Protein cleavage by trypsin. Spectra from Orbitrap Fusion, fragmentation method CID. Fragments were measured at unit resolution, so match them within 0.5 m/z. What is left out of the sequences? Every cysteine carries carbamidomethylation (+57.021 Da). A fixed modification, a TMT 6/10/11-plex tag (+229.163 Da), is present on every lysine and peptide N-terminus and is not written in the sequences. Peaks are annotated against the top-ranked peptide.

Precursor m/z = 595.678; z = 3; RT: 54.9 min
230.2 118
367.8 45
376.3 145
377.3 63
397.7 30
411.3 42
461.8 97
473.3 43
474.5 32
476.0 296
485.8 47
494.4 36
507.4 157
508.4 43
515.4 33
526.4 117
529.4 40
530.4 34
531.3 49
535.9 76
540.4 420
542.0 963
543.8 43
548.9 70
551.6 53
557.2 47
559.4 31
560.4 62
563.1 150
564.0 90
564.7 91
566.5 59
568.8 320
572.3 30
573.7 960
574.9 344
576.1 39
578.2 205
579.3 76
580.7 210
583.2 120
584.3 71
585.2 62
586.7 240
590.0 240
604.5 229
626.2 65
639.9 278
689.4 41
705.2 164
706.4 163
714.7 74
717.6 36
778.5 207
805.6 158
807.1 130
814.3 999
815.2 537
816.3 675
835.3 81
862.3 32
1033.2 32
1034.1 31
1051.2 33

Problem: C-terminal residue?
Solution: Lysine (K).

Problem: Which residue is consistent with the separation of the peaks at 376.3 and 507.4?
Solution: That is a gap of 131.1, so it matches methionine (M) (residue mass 131.0).

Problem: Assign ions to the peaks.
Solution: b2²⁺ at 367.8, y1 at 376.3, b3²⁺ at 411.3, b4²⁺ at 476.0, y2 at 507.4, y2+i at 508.4, y7²⁺ at 526.4, b5²⁺ at 540.4, y3-H2O at 560.4, y3 at 578.2, y3+i at 579.3, prec-H2O³⁺ at 590.0, b6²⁺ at 604.5, b7²⁺ at 639.9, y8²⁺ at 705.2, y5 at 835.3

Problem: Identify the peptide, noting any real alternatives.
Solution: FKSEEQAMK (99%)

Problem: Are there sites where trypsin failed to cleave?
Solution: 1 missed, following K2.

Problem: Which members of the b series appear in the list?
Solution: b2, b3, b4, b5, b6 and b7.

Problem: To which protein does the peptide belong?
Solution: RNA-binding protein 12B (RBM12B, Q8IXT5), residues 448 to 456.